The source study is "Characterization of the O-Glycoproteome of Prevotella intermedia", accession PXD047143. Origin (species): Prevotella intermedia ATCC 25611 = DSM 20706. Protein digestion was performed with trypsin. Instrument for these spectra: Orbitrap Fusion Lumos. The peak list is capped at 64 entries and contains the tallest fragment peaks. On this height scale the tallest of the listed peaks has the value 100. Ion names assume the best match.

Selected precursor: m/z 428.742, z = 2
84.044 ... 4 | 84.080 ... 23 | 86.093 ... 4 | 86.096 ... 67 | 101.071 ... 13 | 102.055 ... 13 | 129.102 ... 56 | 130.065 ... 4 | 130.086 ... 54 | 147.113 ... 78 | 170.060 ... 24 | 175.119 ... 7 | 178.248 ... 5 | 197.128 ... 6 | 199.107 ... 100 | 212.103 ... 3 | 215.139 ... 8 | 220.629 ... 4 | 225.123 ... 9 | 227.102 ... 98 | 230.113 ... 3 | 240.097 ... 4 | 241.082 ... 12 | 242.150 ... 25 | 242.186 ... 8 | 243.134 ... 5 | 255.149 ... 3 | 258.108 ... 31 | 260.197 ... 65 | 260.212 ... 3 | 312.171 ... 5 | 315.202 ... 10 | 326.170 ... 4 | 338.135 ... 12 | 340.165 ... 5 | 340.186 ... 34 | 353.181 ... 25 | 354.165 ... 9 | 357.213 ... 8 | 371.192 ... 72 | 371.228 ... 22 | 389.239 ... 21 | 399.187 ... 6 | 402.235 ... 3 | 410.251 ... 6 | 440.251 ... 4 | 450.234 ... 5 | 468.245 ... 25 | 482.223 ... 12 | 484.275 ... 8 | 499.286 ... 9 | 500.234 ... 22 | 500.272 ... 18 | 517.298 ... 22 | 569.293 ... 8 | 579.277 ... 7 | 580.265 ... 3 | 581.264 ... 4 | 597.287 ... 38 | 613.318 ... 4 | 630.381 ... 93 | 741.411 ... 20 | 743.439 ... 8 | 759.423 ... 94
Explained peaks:
m/z 84.04: immonium E-H2O
m/z 84.08: immonium K-NH3
m/z 86.10: immonium L/I
m/z 101.07: immonium Q
m/z 102.06: immonium E
m/z 129.10: y1-H2O
m/z 130.09: y1-NH3
m/z 147.11: y1
m/z 199.11: a2
m/z 215.14: internal EL-CO
m/z 225.12: internal EL-H2O
m/z 227.10: b2
m/z 230.11: internal QE-CO
m/z 240.10: internal QE-H2O
m/z 242.15: internal LQ
m/z 242.19: y2-H2O
m/z 243.13: internal EL
m/z 258.11: internal QE
m/z 260.20: y2
m/z 340.19: b3
m/z 353.18: internal ELQ-H2O
m/z 371.19: internal ELQ
m/z 371.23: y3-H2O
m/z 389.24: y3
m/z 440.25: a4
m/z 450.23: b4-H2O
m/z 468.25: b4
m/z 484.28: internal LQEI
m/z 499.29: y4-H2O
m/z 500.23: internal ELQE
m/z 500.27: y4-NH3
m/z 517.30: y4
m/z 569.29: a5
m/z 579.28: b5-H2O
m/z 580.27: b5-NH3
m/z 597.29: b5
m/z 630.38: y5
m/z 741.41: y6-H2O
m/z 759.42: y6
Candidate sequences:
- PELQEIK, probability 99%
Modified residues: none; Calculated monoisotopic mass: 855.4702 Da; Explained intensity: 88%; Cleavages seen: 6 of 6; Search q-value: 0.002; Measured neutral mass: 855.469 Da; Cleavage: one end was not made by the enzyme; Order taken from the database: none